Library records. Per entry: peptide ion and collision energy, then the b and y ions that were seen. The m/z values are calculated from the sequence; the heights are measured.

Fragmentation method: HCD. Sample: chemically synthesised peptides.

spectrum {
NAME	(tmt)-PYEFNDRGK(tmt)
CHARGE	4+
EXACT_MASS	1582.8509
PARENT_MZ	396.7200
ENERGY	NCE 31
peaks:
295.203; 260 y3++
352.716; 40 y4++
376.276; 160 y1
409.738; 240 y5++
433.297; 200 y2
483.272; 659 y6++
490.286; 260 b2
547.793; 999 y7++
619.329; 40 b3
629.325; 40 y8++
}

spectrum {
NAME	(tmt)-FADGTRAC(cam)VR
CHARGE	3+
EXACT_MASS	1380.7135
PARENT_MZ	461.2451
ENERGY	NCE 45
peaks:
175.119; 999 y1
274.187; 130 y2
331.182; 40 y5++
377.239; 420 b1
410.216; 350 y7++
434.218; 230 y3
439.240; 90 b6++
448.276; 320 b2
503.248; 30 y9++
505.255; 549 y4
563.303; 509 b3
620.324; 160 b4
721.372; 50 b5
}

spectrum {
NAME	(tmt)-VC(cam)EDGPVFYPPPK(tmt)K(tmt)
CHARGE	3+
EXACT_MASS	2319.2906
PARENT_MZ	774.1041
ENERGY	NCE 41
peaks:
329.239; 290 b1
376.276; 180 y1
415.797; 100 y3++
464.323; 350 y4++
489.269; 180 b2
512.850; 150 y5++
618.312; 110 b3
733.339; 480 b4
733.534; 70 y2
790.360; 999 b5
830.586; 380 y3
887.413; 150 b6
927.639; 450 y4
986.481; 380 b7
1024.692; 160 y5
1133.550; 120 b8
1296.613; 20 b9
}

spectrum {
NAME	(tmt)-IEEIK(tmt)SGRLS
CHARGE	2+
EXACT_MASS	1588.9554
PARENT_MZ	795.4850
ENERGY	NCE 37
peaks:
343.254; 472 b1
432.257; 125 y4
472.297; 389 b2
495.319; 139 y7++
519.289; 180 y5
559.840; 139 y8++
579.860; 69 b6++
601.339; 444 b3
686.422; 999 b8++
714.424; 264 b4
742.964; 264 b9++
876.546; 236 y6
989.630; 430 y7
1118.673; 458 y8
1247.716; 805 y9
}